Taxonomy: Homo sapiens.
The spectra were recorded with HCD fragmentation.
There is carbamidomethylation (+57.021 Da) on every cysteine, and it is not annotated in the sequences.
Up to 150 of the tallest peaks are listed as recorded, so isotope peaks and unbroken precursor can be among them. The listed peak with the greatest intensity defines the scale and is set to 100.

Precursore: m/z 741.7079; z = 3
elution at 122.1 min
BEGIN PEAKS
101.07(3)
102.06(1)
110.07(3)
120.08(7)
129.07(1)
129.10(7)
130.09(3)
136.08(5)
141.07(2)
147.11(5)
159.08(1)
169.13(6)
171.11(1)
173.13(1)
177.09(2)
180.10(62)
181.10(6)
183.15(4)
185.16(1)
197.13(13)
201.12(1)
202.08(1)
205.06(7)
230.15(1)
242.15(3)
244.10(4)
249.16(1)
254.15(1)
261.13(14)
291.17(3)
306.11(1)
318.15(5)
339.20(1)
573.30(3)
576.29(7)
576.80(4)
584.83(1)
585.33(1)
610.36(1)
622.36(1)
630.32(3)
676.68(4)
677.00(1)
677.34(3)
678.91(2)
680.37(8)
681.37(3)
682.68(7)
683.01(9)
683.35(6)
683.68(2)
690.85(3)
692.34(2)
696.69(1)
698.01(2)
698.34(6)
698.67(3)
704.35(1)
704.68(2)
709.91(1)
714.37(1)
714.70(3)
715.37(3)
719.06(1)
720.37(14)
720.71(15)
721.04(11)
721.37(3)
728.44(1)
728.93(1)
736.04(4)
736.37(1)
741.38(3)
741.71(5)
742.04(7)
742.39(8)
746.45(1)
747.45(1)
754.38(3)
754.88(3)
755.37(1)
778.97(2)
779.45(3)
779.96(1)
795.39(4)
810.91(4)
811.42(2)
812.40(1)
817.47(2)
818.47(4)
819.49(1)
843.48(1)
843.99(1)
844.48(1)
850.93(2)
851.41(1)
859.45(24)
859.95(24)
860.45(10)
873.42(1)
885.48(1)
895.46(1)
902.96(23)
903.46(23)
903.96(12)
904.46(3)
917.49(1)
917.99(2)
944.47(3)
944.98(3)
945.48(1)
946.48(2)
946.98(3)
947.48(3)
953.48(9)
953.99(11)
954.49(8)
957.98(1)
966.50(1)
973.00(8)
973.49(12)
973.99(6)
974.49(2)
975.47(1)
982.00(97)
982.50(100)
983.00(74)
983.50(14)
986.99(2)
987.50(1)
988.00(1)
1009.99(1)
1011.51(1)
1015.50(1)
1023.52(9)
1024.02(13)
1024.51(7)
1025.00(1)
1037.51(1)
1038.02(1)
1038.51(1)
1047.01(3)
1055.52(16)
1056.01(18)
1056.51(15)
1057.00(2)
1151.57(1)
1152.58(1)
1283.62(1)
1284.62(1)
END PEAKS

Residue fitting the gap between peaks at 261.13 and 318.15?
The match is glycine (G): gap 57.02, residue mass 57.02.

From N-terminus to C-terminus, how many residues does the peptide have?
A total of 20 residues.

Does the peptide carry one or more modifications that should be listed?
Yes, it carries oxidation on M2.

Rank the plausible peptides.
#1 IM[Oxidation]GTSPLQIDRAEDRSIFSA (prob. 99%)

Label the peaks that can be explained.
{"101.07": "Imm-Q", "102.06": "Imm-E", "120.08": "Imm-F", "159.08": "y2-H2O", "173.13": "internal-SI-CO", "177.09": "y2", "197.13": "b2-CH4SO", "201.12": "internal-SI", "205.06": "internal-M[Oxidation]G", "242.15": "internal-LQ", "254.15": "b3-CH4SO", "261.13": "b2", "306.11": "internal-M[Oxidation]GT", "318.15": "b3", "339.20": "internal-PLQ", "576.29": "y10(2+)", "576.80": "y10(2+) 13C", "680.37": "y6", "681.37": "y6 13C", "720.37": "precursor-CH4SO(3+)", "720.71": "precursor-CH4SO(3+) 13C", "721.04": "precursor-CH4SO(3+) 13C2", "736.04": "precursor-NH3(3+)", "736.37": "precursor-NH3(3+) 13C", "741.71": "precursor(3+)", "742.04": "precursor(3+) 13C", "754.38": "y13(2+)", "754.88": "y13(2+) 13C", "755.37": "y13(2+) 13C2", "850.93": "y15-NH3(2+)", "859.45": "y15(2+)", "859.95": "y15(2+) 13C", "860.45": "y15(2+) 13C2", "902.96": "y16(2+)", "903.46": "y16(2+) 13C", "903.96": "y16(2+) 13C2", "904.46": "y16(2+) 13C3", "953.48": "y17(2+)", "953.99": "y17(2+) 13C", "954.49": "y17(2+) 13C2", "973.00": "y18-H2O(2+)", "973.49": "y18-NH3(2+)", "973.99": "y18-NH3(2+) 13C", "974.49": "y18-NH3(2+) 13C2", "982.00": "y18(2+)", "982.50": "y18(2+) 13C", "983.00": "y18(2+) 13C2", "983.50": "y18(2+) 13C3", "1015.50": "b18-NH3(2+)", "1023.52": "y19-CH4SO(2+)", "1024.02": "b18(2+)", "1024.51": "b18(2+) 13C", "1047.01": "y19-NH3(2+)", "1055.52": "y19(2+)", "1056.01": "y19(2+) 13C", "1056.51": "y19(2+) 13C2", "1151.57": "y10", "1152.58": "y10 13C"}

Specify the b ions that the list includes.
b2, b3 and b18.

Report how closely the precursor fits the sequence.
The error is +0.8 ppm relative to the theoretical m/z of 741.7073.